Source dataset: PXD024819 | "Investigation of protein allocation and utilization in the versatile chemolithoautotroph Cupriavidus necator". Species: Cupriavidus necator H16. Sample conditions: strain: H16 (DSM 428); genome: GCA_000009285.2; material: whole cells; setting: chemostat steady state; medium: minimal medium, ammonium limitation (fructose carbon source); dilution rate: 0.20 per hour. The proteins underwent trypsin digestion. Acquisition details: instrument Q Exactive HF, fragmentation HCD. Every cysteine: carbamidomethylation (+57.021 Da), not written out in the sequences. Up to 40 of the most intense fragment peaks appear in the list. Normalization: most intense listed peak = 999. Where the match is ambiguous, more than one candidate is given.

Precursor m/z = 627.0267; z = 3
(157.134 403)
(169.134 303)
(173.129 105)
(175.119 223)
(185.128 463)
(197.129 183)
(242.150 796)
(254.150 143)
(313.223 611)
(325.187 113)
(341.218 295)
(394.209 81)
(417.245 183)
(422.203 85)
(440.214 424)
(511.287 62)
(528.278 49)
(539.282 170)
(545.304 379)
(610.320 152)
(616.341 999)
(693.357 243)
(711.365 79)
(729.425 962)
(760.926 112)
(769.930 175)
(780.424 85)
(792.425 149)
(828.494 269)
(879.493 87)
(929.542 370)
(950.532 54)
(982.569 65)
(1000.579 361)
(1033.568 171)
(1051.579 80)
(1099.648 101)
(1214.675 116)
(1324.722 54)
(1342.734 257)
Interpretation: ALGVPVGADVATVLAQIER (prob. 99%)
Mods: none | Formula: C83H143N23O26 | Calculated mass: 1878.0575 Da | Mass error: +0.4 ppm | Explained intensity: 90% | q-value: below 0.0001 | Taxon: Cupriavidus necator
Peak annotations: 616.341 = y5 | 729.425 = y6 | 242.150 = b3 | 313.223 = a4 | 185.128 = b2 | 440.214 = int(PVGAD) | 157.134 = a2 | 545.304 = y4 | 929.542 = y8 | 1000.579 = y9 | 169.134 = int(VP-CO) | 341.218 = b4 | 828.494 = y7 | 1342.734 = y13 | 175.119 = y1 | 197.129 = int(VP) | 417.245 = y3 | 769.930 = y15++ | 1033.568 = b12-H2O | 539.282 = int(PVGADV) | 254.150 = int(GVP) | 1214.675 = y11 | 325.187 = int(PVGA) | 760.926 = y15-H2O++ | 1099.648 = y10 | 879.493 = b10 | 780.424 = b9 | 1051.579 = b12 | 982.569 = y9-H2O | 1324.722 = y13-H2O | 950.532 = b11 | 528.278 = y4-NH3